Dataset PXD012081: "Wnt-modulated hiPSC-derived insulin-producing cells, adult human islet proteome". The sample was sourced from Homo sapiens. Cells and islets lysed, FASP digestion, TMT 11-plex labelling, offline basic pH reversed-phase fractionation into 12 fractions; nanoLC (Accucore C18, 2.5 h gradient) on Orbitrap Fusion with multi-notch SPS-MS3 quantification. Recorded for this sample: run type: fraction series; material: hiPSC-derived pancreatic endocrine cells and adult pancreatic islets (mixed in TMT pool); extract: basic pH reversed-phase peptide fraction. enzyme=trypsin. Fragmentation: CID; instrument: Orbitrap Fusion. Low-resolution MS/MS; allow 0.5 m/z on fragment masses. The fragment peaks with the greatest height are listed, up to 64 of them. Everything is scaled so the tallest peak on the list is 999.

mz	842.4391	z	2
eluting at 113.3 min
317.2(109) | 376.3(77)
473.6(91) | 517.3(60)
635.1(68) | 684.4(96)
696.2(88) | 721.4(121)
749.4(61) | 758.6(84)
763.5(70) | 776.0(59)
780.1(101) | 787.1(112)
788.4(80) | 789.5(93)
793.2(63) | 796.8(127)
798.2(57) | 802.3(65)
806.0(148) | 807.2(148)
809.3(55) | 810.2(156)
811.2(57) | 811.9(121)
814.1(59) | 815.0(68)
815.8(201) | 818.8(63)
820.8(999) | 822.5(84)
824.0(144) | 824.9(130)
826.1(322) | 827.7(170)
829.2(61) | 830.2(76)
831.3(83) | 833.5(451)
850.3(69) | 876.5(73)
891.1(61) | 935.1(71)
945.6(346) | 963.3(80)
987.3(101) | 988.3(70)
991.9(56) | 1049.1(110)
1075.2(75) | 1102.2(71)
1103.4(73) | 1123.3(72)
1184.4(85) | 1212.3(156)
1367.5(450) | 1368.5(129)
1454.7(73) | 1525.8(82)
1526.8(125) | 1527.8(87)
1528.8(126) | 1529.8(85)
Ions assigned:
ion	m/z
y5	635.1
y6	749.4
y7	850.3
y8	963.3
y9	1123.3
y11	1367.5
y11(2+)	684.4
b1	317.2
b4	721.4
b8	1212.3
a8	1184.4
p-H2O(2+)	833.5
y11 isotope	1368.5
Leading candidate: (+229.16)-SPFC(+57.02)LTNYPVTR (prob. 99%)
Elemental formula: C73[13C]4H119N18[15N]O21S; Mass error: -1.0 ppm; Explained intensity: 24%; Cleavages seen: 7 of 11; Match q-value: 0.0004; Protein match: Post-GPI attachment to proteins factor 6 (PGAP6, Q9HCN3); Taxon: Homo sapiens; Observed mass: 1682.864 Da; Order taken from the database: P2-F3, P9-R12